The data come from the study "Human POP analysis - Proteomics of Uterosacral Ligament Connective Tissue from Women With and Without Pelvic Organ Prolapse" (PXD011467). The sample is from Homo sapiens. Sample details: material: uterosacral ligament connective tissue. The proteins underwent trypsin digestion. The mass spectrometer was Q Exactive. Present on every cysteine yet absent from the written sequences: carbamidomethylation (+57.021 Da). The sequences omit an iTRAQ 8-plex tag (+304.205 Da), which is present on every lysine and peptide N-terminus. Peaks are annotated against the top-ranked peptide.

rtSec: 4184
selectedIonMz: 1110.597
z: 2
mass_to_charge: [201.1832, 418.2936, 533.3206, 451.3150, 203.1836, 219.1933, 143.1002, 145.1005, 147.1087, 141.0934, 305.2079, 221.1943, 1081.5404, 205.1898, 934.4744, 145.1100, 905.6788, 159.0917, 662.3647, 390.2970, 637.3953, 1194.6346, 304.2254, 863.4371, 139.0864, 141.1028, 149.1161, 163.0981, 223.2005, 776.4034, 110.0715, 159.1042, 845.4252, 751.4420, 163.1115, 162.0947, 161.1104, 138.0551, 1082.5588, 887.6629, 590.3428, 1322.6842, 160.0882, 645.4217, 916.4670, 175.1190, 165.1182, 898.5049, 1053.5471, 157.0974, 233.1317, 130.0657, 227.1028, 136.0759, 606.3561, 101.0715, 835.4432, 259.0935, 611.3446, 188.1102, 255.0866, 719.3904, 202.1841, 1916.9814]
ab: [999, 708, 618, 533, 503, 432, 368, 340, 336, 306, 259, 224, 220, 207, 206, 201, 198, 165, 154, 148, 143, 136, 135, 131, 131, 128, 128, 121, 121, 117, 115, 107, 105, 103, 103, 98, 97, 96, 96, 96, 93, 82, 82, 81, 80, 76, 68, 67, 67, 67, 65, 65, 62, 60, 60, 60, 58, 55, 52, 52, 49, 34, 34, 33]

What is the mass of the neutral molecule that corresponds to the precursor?
The value is 2219.179 Da, the product of (m/z − 1.00728) and 2.

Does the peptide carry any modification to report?
No, there is none to report.

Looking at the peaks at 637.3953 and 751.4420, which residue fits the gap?
A residue mass of 114.0429, that of asparagine (N), matches the observed gap of 114.0467.

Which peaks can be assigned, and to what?
y1 +K at 451.3150; y2 +W at 637.3953; y3 +N at 751.4420; y4 +F at 898.5049; b1 +L at 418.2936; b2 +D at 533.3206; b3 +E at 662.3647; b4 +N at 776.4034; b5 +S at 863.4371; b6 +A at 934.4744; b7 +F at 1081.5404; b8 +L at 1194.6346; b9 +Q at 1322.6842; b5-H2O at 845.4252; b6-H2O at 916.4670; a1 at 390.2970; a5 at 835.4432; a7 at 1053.5471; immonium Q at 101.0715; immonium W at 159.0917

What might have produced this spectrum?
LDENSAFLQFNWK (prob. 99%)

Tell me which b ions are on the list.
b1, b2, b3, b4, b5, b6, b7, b8 and b9.